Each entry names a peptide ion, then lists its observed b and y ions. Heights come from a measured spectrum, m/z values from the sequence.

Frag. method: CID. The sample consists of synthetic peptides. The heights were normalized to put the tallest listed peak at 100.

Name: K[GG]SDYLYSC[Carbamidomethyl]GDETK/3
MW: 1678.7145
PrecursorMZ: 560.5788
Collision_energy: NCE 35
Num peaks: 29
248.160 19 y2
275.129 6 y5++
330.177 4 b2
355.145 22 y6++
361.179 10 b5++
377.203 5 y3
398.661 89 y7++
442.711 81 b6++
445.204 3 b3
480.192 94 y8++
486.227 30 b7++
492.230 8 y4
536.734 6 y9++
549.251 85 y5
566.242 2 b8++
594.753 7 b9++
608.267 35 b4
618.266 3 y10++
652.267 9 b10++
675.780 2 y11++
709.282 56 y6
716.788 11 b11++
719.296 3 y12++
721.352 100 b5
767.312 15 b12++
796.314 94 y7
884.415 37 b6
959.378 19 y8
971.447 6 b7

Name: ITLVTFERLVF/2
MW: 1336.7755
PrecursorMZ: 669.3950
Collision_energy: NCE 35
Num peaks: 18
265.155 4 y2
427.292 3 b4
480.779 14 b8++
528.339 8 b5
534.340 5 y4
537.321 31 b9++
562.329 2 y9++
586.856 100 b10++
612.853 5 y10++
663.382 1 y5
804.450 1 b7
810.451 6 y6
911.499 12 y7
960.551 8 b8
1010.567 3 y8
1073.635 36 b9
1123.651 2 y9
1172.704 8 b10

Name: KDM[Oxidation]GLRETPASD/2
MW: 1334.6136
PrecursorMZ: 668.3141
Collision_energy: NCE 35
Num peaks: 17
221.077 9 y2
244.129 14 b2
389.167 64 y4
474.234 5 b8++
490.214 18 y5
522.761 9 b9++
558.279 77 b10++
561.270 23 b5
601.795 100 b11++
717.371 9 b6
775.358 18 y7
846.414 18 b7
945.464 18 y9
947.461 45 b8
1092.499 45 y10
1115.551 9 b10
1207.526 45 y11

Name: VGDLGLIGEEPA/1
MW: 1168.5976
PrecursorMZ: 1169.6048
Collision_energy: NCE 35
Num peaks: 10
555.314 4 b6
615.298 4 y6
668.398 18 b7
725.419 3 b8
728.383 1 y7
785.404 2 y8
854.462 14 b9
898.488 2 y9
983.504 100 b10
1080.557 3 b11

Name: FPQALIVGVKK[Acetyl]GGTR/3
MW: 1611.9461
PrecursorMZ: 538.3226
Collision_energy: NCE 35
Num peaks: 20
245.128 8 b2
344.709 8 y6++
373.187 3 b3
390.210 11 y4
422.754 16 y8++
444.224 5 b4
472.288 22 y9++
528.830 22 y10++
557.308 3 b5
560.315 14 y5
585.372 30 y11++
612.379 3 b11++
620.890 57 y12++
670.392 5 b6
684.920 100 y13++
688.410 5 y6
733.446 41 y14++
826.482 3 b8
844.500 5 y8
925.551 3 b9

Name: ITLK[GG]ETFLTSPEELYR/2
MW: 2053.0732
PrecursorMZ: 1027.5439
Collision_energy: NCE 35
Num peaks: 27
338.182 3 y2
451.266 8 y3
570.361 10 b4
580.309 9 y4
581.329 2 b9++
699.404 13 b5
709.352 2 y5
800.451 13 b6
806.404 85 y6
863.936 22 y13++
893.436 100 y7
920.478 14 y14++
947.520 33 b7
971.002 12 y15++
994.484 97 y8
1060.604 33 b8
1107.568 66 y9
1161.651 35 b9
1248.683 26 b10
1254.636 37 y10
1355.684 46 y11
1474.779 3 b12
1484.727 38 y12
1603.821 4 b13
1716.905 4 b14
1726.865 3 y13
1879.969 5 b15

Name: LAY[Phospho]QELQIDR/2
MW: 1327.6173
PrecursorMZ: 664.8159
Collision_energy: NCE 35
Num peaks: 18
290.146 34 y2
387.211 2 y6++
403.230 66 y3
428.158 36 b3
531.289 100 y4
556.217 27 b4
572.755 21 y8++
608.274 21 y9++
644.373 59 y5
685.259 27 b5
773.415 55 y6
798.343 35 b6
901.474 44 y7
926.402 35 b7
1039.486 27 b8
1144.503 56 y8
1154.513 15 b9
1215.541 5 y9

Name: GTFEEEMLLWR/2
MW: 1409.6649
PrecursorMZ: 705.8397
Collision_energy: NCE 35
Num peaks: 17
361.198 100 y2
435.187 6 b4
474.282 91 y3
564.230 9 b5
587.366 35 y4
626.805 32 y9++
677.329 6 y10++
693.273 12 b6
718.407 24 y5
824.313 21 b7
847.449 23 y6
937.397 61 b8
976.492 26 y7
1050.481 79 b9
1105.535 14 y8
1236.561 36 b10
1252.603 2 y9